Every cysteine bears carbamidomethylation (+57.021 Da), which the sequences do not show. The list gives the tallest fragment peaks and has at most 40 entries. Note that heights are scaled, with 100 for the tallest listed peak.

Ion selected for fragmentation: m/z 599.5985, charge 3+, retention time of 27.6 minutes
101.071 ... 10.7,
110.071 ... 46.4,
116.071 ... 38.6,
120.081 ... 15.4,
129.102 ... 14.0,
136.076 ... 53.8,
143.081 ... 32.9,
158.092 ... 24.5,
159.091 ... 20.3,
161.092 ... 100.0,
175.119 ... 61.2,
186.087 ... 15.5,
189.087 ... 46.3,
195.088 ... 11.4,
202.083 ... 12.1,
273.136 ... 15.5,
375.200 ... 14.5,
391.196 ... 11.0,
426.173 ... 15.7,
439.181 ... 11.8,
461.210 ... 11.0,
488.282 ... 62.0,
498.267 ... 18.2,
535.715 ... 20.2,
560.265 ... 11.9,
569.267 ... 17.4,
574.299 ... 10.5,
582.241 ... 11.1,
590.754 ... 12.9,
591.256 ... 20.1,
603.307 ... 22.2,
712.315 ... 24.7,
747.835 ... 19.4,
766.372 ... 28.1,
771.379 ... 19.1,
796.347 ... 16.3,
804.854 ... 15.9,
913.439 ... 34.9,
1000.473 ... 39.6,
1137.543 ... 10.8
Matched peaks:
y(1) 175.12
y(3) 375.20
y(4) 488.28
y(5) 603.31
y(6) 766.37
y(7) 913.44
y(8) 1000.47
y(9)^2+ 569.27
y(12)^2+ 712.32
y(13)^2+ 747.84
y(14)^2+ 804.85
b(2) 189.09
y(1)-NH3 158.09
y(9)-H2O^2+ 560.27
y(14)-NH3^2+ 796.35
a(2) 161.09
internal-NA 186.09
internal-SN 202.08
Imm-H 110.07
Imm-F 120.08
Imm-Y 136.08
Candidates: {"TSNAGNDHSFYDLAER": 0.99}
Modified residues: none | Formula: C75H109N23O29 | Precursor error: -1.4 ppm | Intensity explained: 68% | Cleavages seen: 11 of 15 | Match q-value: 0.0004 | Protein match: Fibrinogen alpha chain (LOC106578169, A0A1S3N9Y0) | Location: 115-130 | Organism: Salmo salar | Measured neutral mass: 1795.774 Da | Stretches of unproven order: T1-S2, G5-D7, A14-E15

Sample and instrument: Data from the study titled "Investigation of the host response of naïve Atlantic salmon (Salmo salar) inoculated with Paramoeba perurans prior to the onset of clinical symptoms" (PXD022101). Source organism: Salmo salar. Conditions of this sample: material: blood serum. The peptides result from digestion with trypsin. MS instrument: Q Exactive | fragmentation: HCD.